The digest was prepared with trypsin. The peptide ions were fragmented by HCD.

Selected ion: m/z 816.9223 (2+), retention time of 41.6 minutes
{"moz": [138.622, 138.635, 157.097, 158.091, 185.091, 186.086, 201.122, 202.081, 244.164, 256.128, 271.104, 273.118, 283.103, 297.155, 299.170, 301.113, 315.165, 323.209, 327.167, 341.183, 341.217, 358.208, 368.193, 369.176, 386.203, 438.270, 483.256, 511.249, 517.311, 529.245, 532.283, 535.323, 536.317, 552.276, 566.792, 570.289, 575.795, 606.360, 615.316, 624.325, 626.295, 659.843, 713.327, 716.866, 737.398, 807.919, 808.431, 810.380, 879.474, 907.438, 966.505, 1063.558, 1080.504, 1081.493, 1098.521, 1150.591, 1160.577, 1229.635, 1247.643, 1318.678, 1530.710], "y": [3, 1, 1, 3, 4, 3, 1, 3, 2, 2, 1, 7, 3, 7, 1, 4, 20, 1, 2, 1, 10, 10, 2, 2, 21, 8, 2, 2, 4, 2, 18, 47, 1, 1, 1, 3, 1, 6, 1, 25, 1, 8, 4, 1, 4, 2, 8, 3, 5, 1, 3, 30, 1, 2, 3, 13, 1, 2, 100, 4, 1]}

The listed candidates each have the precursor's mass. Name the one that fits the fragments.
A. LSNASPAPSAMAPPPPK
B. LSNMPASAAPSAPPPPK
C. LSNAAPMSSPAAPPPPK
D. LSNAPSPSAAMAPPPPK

Answer: D
Matched b and y ions by option: 19 for A, 11 for B, 14 for C and 24 for D.

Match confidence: confident
Matched peaks:
int PS-CO 157.097
int NA-CO 158.091
int PS 185.091
int NA 186.086
b2+ 201.122
int SN 202.081
y2+ 244.164
int APS 256.128
int SNA 273.118
b3-H2O+ 297.155
b3+ 315.165
y3-H2O+ 323.209
int PSAA 327.167
y3+ 341.217
a4+ 358.208
b4-H2O+ 368.193
b4-NH3+ 369.176
b4+ 386.203
y4+ 438.270
b5+ 483.256
int PSPSAA 511.249
int PSAAMA 529.245
y11++ 532.283
y5+ 535.323
b6-H2O+ 552.276
y12-H2O++ 566.792
b6+ 570.289
y12++ 575.795
y6+ 606.360
y13-H2O++ 615.316
y13++ 624.325
y14++ 659.843
y15++ 716.866
y7+ 737.398
precursor-H2O++ 807.919
y8+ 808.431
y9+ 879.474
y10+ 966.505
y11+ 1063.558
b12-H2O+ 1080.504
b12-NH3+ 1081.493
b12+ 1098.521
y12+ 1150.591
y13-H2O+ 1229.635
y13+ 1247.643
y14+ 1318.678